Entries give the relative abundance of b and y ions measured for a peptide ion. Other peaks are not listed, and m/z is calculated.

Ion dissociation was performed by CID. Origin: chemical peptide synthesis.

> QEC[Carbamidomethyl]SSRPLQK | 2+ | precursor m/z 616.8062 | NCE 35
258.108 18 b2
275.171 8 y2
321.208 2 y5 2+
388.255 6 y3
408.240 5 y7 2+
418.139 100 b3
423.182 3 b7 2+
479.724 9 b8 2+
485.308 56 y4
488.256 31 y8 2+
543.753 11 b9 2+
552.777 40 y9 2+
641.409 3 y5
728.441 8 y6
748.304 15 b6
815.473 34 y7
845.357 6 b7
958.441 18 b8
975.504 6 y8
1086.500 24 b9
1104.547 10 y9

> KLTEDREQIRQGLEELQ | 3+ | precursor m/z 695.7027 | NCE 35
242.186 1 b2
260.160 2 y2
294.155 1 b5 2+
343.234 1 b3
372.206 1 b6 2+
389.203 1 y3
472.277 1 b4
486.759 1 y8 2+
500.757 1 b8 2+
518.246 1 y4
543.301 1 y9 2+
557.299 1 b9 2+
587.304 1 b5
631.330 1 y5
635.349 1 b10 2+
671.852 1 y11 2+
727.889 1 b12 2+
749.902 4 y12 2+
784.431 4 b13 2+
807.416 4 y13 2+
816.410 1 y7
848.952 13 b14 2+
871.937 2 y14 2+
872.447 2 b7
913.474 51 b15 2+
922.461 25 y15 2+
970.016 100 b16 2+
972.511 1 y8
979.003 36 y16 2+
1000.506 1 b8
1085.595 1 y9
1113.590 1 b9
1213.654 1 y10
1269.691 1 b10
1342.696 1 y11
1397.750 1 b11

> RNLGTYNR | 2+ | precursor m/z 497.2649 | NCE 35
175.119 70 y1
221.132 3 b4 2+
271.151 16 b2
277.140 2 y4 2+
289.162 15 y2
353.188 23 b6 2+
362.193 5 y6 2+
384.235 36 b3
410.209 23 b7 2+
441.257 45 b4
452.225 51 y3
542.305 65 b5
553.273 15 y4
610.294 70 y5
705.368 52 b6
723.378 64 y6
819.411 78 b7
837.421 100 y7

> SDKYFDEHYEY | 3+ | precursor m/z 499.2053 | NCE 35
166.084 1 b3 2+
182.081 34 y1
203.066 2 b2
306.127 1 y4 2+
311.124 7 y2
321.150 1 b5 2+
331.161 1 b3
370.648 1 y5 2+
378.664 4 b6 2+
428.161 1 y6 2+
443.185 1 b7 2+
474.187 1 y3
494.225 1 b4
511.714 2 b8 2+
583.227 1 y8 2+
593.246 6 b9 2+
611.246 1 y4
641.293 1 b5
647.275 9 y9 2+
657.767 100 b10 2+
704.788 2 y10 2+
740.289 1 y5
756.320 2 b6
855.316 1 y6
885.362 1 b7
1022.421 1 b8

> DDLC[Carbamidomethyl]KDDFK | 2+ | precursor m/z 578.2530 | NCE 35
231.061 3 b2
294.181 58 y2
344.145 2 b3
374.153 1 b6 2+
406.684 2 y6 2+
409.208 7 y3
431.666 1 b7 2+
463.226 29 y7 2+
504.176 3 b4
505.200 1 b8 2+
520.740 26 y8 2+
524.235 5 y4
632.271 7 b5
652.330 6 y5
747.298 14 b6
812.361 11 y6
862.325 100 b7
925.445 2 y7
1009.393 6 b8

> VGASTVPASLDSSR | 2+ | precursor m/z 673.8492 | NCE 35
228.134 1 b3
262.151 1 y2
315.166 1 b4
349.183 1 y3
368.185 1 y7 2+
416.214 4 b5
416.712 4 y8 2+
464.210 2 y4
466.246 1 y9 2+
515.282 17 b6
516.770 1 y10 2+
560.286 1 y11 2+
577.294 1 y5
595.804 1 y12 2+
612.335 1 b7
624.315 1 y13 2+
664.326 2 y6
683.372 1 b8
735.363 1 y7
770.404 1 b9
832.416 100 y8
883.488 1 b10
931.484 9 y9
998.515 1 b11
1032.532 4 y10
1085.547 1 b12
1119.564 2 y11
1172.579 1 b13
1190.601 1 y12
1247.623 1 y13

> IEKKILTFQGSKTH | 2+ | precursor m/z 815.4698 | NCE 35
243.134 1 b2
257.124 7 y2
371.229 6 b3
385.219 4 y3
472.251 5 y4
487.308 1 b8 2+
499.324 11 b4
509.769 1 y9 2+
529.273 16 y5
551.337 2 b9 2+
566.311 4 y10 2+
579.848 1 b10 2+
612.408 28 b5
623.364 1 b11 2+
630.359 14 y11 2+
657.331 4 y6
687.411 16 b12 2+
694.406 100 y12 2+
725.492 33 b6
737.935 36 b13 2+
758.928 5 y13 2+
804.400 19 y7
826.540 7 b7
905.448 44 y8
973.608 15 b8
1018.532 66 y9
1101.667 18 b9
1131.616 54 y10
1158.688 5 b10
1245.720 6 b11
1259.711 21 y11
1373.815 14 b12
1387.806 2 y12
1474.863 13 b13

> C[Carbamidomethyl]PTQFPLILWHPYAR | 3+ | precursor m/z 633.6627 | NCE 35
205.113 1 y3 2+
246.156 3 y2
258.091 9 b2
322.169 15 y5 2+
359.138 16 b3
409.219 8 y3
415.209 12 y6 2+
471.751 19 y7 2+
487.197 26 b4
506.272 100 y4
528.293 18 y8 2+
584.835 8 y9 2+
633.361 2 y10 2+
634.265 1 b5
643.331 50 y5
697.358 20 b11 2+
706.896 94 y11 2+
731.318 2 b6
745.884 2 b12 2+
770.925 12 y12 2+
821.449 38 y13 2+
827.416 8 b13 2+
829.410 48 y6
844.402 18 b7
862.935 4 b14 2+
869.975 7 y14 2+
942.494 22 y7
957.486 14 b8
1055.578 8 y8
1070.570 12 b9
1168.663 1 y9
1256.650 6 b10
1265.715 2 y10
1412.784 1 y11

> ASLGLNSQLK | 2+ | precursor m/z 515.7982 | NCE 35
147.113 1 y1
159.076 2 b2
260.197 5 y2
272.160 2 b3
295.169 1 y5 2+
329.182 7 b4
351.711 1 y6 2+
380.222 1 y7 2+
388.255 3 y3
436.764 100 y8 2+
442.266 13 b5
475.287 13 y4
480.280 11 y9 2+
556.309 4 b6
589.330 38 y5
643.341 2 b7
702.414 17 y6
759.436 65 y7
771.400 4 b8
872.520 11 y8
884.484 9 b9
959.552 1 y9